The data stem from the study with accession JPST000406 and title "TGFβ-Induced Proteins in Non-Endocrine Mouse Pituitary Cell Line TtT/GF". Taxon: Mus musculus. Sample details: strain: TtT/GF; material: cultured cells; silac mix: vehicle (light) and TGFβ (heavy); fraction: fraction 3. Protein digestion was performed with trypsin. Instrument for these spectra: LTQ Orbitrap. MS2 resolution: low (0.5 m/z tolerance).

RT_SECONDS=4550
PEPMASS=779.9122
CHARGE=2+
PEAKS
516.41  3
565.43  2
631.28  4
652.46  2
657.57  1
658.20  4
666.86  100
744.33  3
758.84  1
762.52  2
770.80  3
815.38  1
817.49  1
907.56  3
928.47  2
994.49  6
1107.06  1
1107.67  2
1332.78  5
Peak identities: y4 516.41, y5 +D 631.28, y6 +L 744.33, y7 +Y 907.56, y8 +S 994.49, y11 +PQL 1332.78, y11^2+ 666.86, b5 565.43, b6 +S 652.46, b8 +YL 928.47, precursor-H2O^2+ 770.80
Likeliest peptide: LLPQLSYLDGYDR[+6.0201] 99%
Mods: a heavy SILAC label on R13; Molecular formula: C65[13C]6H109N17O22; Theoretical neutral mass: 1557.8134 Da; Precursor mass error: -2.3 ppm; Matched intensity: 91%; Bonds covered: 6 of 12; Observed mass: 1557.810 Da; Order taken from the database: P3-L5, G10-R13